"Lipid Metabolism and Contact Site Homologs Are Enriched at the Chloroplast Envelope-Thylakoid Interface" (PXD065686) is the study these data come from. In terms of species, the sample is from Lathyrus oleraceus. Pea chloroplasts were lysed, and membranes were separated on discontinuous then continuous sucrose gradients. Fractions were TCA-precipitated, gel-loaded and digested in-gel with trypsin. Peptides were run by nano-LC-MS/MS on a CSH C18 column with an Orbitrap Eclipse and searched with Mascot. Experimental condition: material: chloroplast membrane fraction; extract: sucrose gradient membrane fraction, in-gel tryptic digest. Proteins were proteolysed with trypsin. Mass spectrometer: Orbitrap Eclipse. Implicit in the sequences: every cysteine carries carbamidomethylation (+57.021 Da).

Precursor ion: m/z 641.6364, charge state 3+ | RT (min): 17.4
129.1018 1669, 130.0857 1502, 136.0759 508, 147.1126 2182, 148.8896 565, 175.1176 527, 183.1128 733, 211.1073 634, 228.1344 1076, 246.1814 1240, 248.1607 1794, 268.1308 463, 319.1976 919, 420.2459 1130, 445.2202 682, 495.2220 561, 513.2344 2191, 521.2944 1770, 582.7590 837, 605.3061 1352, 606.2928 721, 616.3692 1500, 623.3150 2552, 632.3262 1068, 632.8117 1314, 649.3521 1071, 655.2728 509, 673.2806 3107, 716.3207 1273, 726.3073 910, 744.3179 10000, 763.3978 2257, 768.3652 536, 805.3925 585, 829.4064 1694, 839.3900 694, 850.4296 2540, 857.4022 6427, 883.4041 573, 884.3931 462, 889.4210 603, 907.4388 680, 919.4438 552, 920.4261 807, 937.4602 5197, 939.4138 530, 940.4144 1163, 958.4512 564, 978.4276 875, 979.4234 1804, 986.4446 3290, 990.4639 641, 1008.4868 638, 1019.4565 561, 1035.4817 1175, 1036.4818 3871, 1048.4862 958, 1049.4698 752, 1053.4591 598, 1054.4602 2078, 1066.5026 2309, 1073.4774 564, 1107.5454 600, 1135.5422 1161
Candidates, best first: {"EREEEALESSNQTTATK": "confident"}
Elemental formula: C76H127N23O35; Backbone bonds with an ion: 12 of 16; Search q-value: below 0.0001; Organism: Pisum sativum; Observed mass: 1921.887 Da
Peaks accounted for:
129.1018 1669 y(1)-H2O, 130.0857 1502 y(1)-NH3, 136.0759 508 unknown, 147.1126 2182 y(1), 148.8896 565 unknown, 175.1176 527 unknown, 183.1128 733 unknown, 211.1073 634 unknown, 228.1344 1076 unknown, 246.1814 1240 unknown, 248.1607 1794 y(2), 268.1308 463 unknown, 319.1976 919 y(3), 420.2459 1130 y(4), 445.2202 682 unknown, 495.2220 561 unknown, 513.2344 2191 unknown, 521.2944 1770 y(5), 582.7590 837 unknown, 605.3061 1352 unknown, 606.2928 721 unknown, 616.3692 1500 unknown, 623.3150 2552 unknown, 632.3262 1068 y(6)-NH3, 632.8117 1314 unknown, 649.3521 1071 y(6), 655.2728 509 b(5)-H2O, 673.2806 3107 b(5), 716.3207 1273 a(6), 726.3073 910 b(6)-H2O, 744.3179 10000 b(6), 763.3978 2257 y(7), 768.3652 536 unknown, 805.3925 585 unknown, 829.4064 1694 a(7), 839.3900 694 b(7)-H2O, 850.4296 2540 y(8), 857.4022 6427 b(7), 883.4041 573 unknown, 884.3931 462 unknown, 889.4210 603 unknown, 907.4388 680 unknown, 919.4438 552 y(9)-H2O, 920.4261 807 y(9)-NH3, 937.4602 5197 y(9), 939.4138 530 unknown, 940.4144 1163 unknown, 958.4512 564 a(8), 978.4276 875 unknown, 979.4234 1804 unknown, 986.4446 3290 b(8), 990.4639 641 unknown, 1008.4868 638 unknown, 1019.4565 561 unknown, 1035.4817 1175 unknown, 1036.4818 3871 unknown, 1048.4862 958 y(10)-H2O, 1049.4698 752 y(10)-NH3, 1053.4591 598 unknown, 1054.4602 2078 unknown, 1066.5026 2309 y(10), 1073.4774 564 b(9), 1107.5454 600 unknown, 1135.5422 1161 unknown